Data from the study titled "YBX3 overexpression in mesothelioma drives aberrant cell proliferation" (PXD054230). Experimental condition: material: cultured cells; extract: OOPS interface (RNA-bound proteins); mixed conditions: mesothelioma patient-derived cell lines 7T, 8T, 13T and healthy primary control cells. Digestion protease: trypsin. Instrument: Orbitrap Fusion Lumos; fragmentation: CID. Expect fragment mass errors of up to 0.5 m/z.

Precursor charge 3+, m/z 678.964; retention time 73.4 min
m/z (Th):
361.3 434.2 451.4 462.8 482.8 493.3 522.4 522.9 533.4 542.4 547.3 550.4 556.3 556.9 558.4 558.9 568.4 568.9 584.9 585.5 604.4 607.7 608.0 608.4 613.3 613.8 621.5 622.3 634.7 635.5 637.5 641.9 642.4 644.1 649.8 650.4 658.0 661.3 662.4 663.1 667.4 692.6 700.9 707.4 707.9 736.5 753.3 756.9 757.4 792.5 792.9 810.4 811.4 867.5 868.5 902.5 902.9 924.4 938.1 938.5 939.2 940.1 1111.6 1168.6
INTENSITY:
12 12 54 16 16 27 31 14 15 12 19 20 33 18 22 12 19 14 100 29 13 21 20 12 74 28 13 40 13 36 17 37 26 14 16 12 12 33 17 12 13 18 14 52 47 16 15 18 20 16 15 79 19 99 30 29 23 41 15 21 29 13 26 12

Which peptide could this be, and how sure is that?
[+304.2071]-MGGMEGPFGGGMENM[+15.9949]GR
Confidence: 99%

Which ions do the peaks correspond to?
462.8 (y9(2+)) | 493.3 (y4) | 522.4 (a3) | 550.4 (b3) | 556.3 (b8(2+)) | 584.9 (y11(2+) or b9(2+)) | 613.3 (y12(2+) or b10(2+)) | 622.3 (y5) | 641.9 (b11(2+)) | 707.4 (b12(2+)) | 753.3 (y6) | 810.4 (y7 or b5) | 867.5 (b6 or y8) | 902.5 (b15(2+)) | 924.4 (y9) | 1111.6 (b8) | 1168.6 (b9 or y11)

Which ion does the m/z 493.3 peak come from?
Assignment for m/z 493.3: y4, i.e. the last 4 residues (NMGR), charge 1+.

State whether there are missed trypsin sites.
The peptide contains none.

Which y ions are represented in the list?
y4, y5, y6 and y9.